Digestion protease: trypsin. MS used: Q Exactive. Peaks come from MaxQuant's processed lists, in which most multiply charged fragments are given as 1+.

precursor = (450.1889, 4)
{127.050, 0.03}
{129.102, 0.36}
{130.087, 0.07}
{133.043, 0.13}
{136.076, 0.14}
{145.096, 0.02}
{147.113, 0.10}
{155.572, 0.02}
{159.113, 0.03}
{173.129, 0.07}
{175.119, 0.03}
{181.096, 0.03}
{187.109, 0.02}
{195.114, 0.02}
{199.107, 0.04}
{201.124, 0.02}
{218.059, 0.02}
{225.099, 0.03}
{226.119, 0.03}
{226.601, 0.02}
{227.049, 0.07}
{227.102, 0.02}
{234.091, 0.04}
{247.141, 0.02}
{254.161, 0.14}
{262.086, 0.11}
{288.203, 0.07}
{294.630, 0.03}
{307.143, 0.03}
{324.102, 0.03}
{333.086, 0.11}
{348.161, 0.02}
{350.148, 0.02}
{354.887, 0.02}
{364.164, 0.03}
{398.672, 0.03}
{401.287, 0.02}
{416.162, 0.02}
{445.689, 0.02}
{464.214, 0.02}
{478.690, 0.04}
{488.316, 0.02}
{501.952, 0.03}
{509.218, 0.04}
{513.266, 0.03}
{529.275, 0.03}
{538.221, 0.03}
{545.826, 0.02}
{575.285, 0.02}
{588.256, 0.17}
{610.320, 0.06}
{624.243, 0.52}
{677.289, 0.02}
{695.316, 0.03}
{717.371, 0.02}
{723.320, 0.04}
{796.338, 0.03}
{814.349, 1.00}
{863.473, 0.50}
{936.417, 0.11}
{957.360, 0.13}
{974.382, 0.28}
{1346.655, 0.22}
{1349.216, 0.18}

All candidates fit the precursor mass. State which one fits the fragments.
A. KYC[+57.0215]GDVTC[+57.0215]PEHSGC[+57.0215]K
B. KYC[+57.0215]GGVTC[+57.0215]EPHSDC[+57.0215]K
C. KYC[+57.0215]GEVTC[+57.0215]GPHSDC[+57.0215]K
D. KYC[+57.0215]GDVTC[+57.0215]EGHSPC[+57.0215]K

Answer: A (KYC[+57.0215]GDVTC[+57.0215]PEHSGC[+57.0215]K). Per candidate, the matched b and y ions number 12 for A, 4 for B, 4 for C and 9 for D.

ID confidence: 99%
What each peak is:
y1	147.113
y2	307.143
y3	364.164
y5	588.256
y5^2+	294.630
y7	814.349
y8	974.382
y9^2+	538.221
b3^2+	226.601
b4	509.218
b5	624.243
b6	723.320
y1-18	129.102
y1-17	130.087
y6-18^2+	350.148
y7-18	796.338
y7-18^2+	398.672
y8-17	957.360
y8-18^2+	478.690
a6	695.316
parent-18^4+	445.689
internal-VT-28	173.129
internal-PE-28	199.107
internal-VT	201.124
internal-C[+57.0215]G	218.059
internal-HS	225.099
internal-PE	227.102
internal-TC[+57.0215]-28	234.091
internal-TC[+57.0215]	262.086
internal-YC[+57.0215]	324.102
internal-C[+57.0215]GD	333.086
imm C(cam)	133.043
imm Y	136.076